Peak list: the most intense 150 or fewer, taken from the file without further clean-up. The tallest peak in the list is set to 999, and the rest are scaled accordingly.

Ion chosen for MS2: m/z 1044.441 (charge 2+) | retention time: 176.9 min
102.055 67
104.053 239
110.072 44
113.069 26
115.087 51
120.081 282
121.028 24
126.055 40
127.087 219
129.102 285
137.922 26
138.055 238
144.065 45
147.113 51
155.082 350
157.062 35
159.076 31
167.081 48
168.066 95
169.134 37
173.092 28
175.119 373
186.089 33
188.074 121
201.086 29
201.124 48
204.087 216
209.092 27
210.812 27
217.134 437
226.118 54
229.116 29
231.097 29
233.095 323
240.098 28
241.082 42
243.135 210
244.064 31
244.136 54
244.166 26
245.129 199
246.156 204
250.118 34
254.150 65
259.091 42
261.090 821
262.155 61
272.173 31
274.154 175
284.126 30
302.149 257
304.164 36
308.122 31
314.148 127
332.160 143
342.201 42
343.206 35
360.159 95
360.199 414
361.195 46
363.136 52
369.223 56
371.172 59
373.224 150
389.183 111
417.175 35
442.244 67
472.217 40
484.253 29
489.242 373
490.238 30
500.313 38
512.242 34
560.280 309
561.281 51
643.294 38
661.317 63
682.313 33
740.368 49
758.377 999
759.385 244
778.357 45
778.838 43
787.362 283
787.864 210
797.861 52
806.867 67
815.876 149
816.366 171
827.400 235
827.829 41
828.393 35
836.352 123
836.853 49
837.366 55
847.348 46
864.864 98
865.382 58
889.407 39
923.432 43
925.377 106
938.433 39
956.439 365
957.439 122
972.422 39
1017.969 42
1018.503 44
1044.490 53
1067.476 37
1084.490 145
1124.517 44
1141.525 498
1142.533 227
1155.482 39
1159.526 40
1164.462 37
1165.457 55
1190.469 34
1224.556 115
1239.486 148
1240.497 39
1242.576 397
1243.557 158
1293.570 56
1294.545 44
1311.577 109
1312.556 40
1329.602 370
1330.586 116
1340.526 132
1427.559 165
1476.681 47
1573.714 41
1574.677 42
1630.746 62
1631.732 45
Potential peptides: {"MEVGPFSTGQES[+79.9663]PTAENAR": "very high"}
PTMs: phosphorylation on S12
Intensity explained: 66%
Backbone bonds with an ion: 12 of 18
Organism: Homo sapiens
Measured neutral mass: 2086.867 Da
Assignments: 758.377 [y7] | 261.090 [b2] | 1141.525 [y11-98] | 217.134 [int. PF-28] | 360.199 [y3] | 1242.576 [y12-98] | 489.242 [y4] | 175.119 [y1] | 956.439 [y9-98] | 155.082 [int. GP] | 233.095 [a2] | 560.280 [y5] | 787.362 [y15-98(2+)] | 120.081 [F immonium] | 302.149 [int. GPF] | 759.385 [y7 M+1] | 104.053 [M immonium] | 827.400 [y8-98] | 1142.533 [y11-98 M+1] | 127.087 [int. GP-28] | 787.864 [y15-98(2+) M+1] | 246.156 [y2] | 245.129 [int. PF] | 1427.559 [b13] | 815.876 [y16-98(2+)] | 1239.486 [y11] | 1084.490 [y10-98] | 332.160 [a3] | 836.352 [y15(2+)] | 957.439 [y9-98 M+1] | 389.183 [a4] | 925.377 [y8] | 864.864 [y16(2+)] | 360.159 [b3] | 102.055 [E immonium] | 254.150 [int. VGP] | 1630.746 [y16-98] | 1165.457 [y10-17] | 561.281 [y5 M+1] | 836.853 [y15(2+) M+1] | 740.368 [y7-18] | 201.124 [int. EV-28] | 1476.681 [y14-98] | 1573.714 [y15-98] | 472.217 [y4-17] | 1240.497 [y11 M+1] | 643.294 [b6-18] | 1164.462 [y10-18] | 417.175 [b4] | 186.089 [int. GQ] | 159.076 [int. TG] | 229.116 [int. EV] | 201.086 [int. AE] | 173.092 [int. TA]

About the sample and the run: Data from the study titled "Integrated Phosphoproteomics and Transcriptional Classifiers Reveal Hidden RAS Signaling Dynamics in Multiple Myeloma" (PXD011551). The sample was prepared from Homo sapiens. Sample details: health: multiple myeloma; strain: AMO-1; extract: phosphopeptide enrichment (Fe3+-IMAC). The sample was digested using trypsin. Which instrument and fragmentation? Q Exactive Plus and HCD.